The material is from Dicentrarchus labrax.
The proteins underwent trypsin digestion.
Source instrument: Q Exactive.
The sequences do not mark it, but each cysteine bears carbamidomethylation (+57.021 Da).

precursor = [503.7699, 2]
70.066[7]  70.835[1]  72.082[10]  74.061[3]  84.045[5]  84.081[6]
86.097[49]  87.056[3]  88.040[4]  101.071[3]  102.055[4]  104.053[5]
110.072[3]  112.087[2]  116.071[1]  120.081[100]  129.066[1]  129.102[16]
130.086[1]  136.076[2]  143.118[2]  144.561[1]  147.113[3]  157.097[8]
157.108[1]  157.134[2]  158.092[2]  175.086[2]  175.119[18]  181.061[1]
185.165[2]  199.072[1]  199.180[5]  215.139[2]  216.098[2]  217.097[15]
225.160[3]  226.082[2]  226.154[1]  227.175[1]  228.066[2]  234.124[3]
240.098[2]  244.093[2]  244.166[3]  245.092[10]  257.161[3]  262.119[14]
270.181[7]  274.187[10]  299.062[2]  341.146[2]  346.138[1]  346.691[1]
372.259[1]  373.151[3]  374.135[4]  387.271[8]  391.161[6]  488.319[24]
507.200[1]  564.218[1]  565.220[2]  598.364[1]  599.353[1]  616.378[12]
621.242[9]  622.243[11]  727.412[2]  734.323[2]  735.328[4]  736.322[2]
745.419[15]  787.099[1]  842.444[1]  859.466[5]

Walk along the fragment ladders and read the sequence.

Precursor at m/z 503.7699 and 2+, hence neutral mass 1005.525 Da.

y series, C-terminal end first, starting from the mass of water plus a proton (19.018):
y1 175.119: +156.101 = R
y2 274.187: +99.068 = V
y3 387.271: +113.084 = L/I
y4 488.319: +101.048 = T
y5 616.378: +128.059 = Q
y7 859.466: +243.088 = maybe D + Q, or E + N, or G + W; order not shown
MH+ minus the last y ion: 147.07 = F

These steps get as far as F{243.088}QTLVR, leaving the gaps open. Read L as L or I.

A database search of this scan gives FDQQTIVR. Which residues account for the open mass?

DQ weighs 243.086, for the gap of 243.088.
Its calculated mass is 1005.524 Da, and the precursor gives 1005.525.

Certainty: confident, 99%
Assigned peaks: 72.08 V immonium | 74.06 T immonium | 84.05 Q-NH3 immonium | 86.10 L/I immonium | 88.04 D immonium | 101.07 Q immonium | 112.09 R-NH3 immonium | 120.08 F immonium | 157.11 y1-H2O | 158.09 y1-NH3 | 175.12 y1 | 215.14 TI internal | 216.10 DQ-CO internal | 244.09 DQ internal | 245.09 b2-H2O | 257.16 y2-NH3 | 274.19 y2 | 373.15 b3-H2O | 374.14 b3-NH3 | 387.27 y3 | 391.16 b3 | 488.32 y4 | 598.36 y5-H2O | 599.35 y5-NH3 | 616.38 y5 | 727.41 y6-NH3 | 842.44 y7-NH3 | 859.47 y7